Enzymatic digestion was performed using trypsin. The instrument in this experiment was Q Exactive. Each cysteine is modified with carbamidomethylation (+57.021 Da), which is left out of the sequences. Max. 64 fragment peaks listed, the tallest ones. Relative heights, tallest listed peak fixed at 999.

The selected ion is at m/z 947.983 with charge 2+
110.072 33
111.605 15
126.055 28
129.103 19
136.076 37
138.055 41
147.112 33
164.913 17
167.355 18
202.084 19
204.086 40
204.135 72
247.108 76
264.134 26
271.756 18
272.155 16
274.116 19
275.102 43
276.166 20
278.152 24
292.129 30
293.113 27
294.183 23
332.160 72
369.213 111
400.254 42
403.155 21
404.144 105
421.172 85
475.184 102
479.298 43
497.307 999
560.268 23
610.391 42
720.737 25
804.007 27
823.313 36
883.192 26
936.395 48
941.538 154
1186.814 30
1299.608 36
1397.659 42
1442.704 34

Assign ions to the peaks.
y1 +K 147.112 | y2 +G 204.135 | y4 +PV 400.254 | y5 +P 497.307 | y6 +L 610.391 | y9 +PYA 941.538 | b2 +QY 292.129 | b3 +E 421.172 | y1-H2O 129.103 | b2-H2O 274.116 | b2-NH3 275.102 | b3-H2O 403.155 | b3-NH3 404.144 | b4-NH3 475.184 | a2 264.134 | internal-YE 293.113 | internal-PPV 294.183 | internal-PYA 332.160 | immonium Y 136.076

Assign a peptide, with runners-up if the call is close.
QYEAYEGIPYALPPVGK, very high, 99%

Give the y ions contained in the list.
y1, y2, y4, y5, y6 and y9.

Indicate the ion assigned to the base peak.
That's y5 at m/z 497.307, in other words the last 5 residues (PPVGK), charge 1+.

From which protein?
Carboxylic ester hydrolase (Jhe, Q76LA5), residues 44 to 60.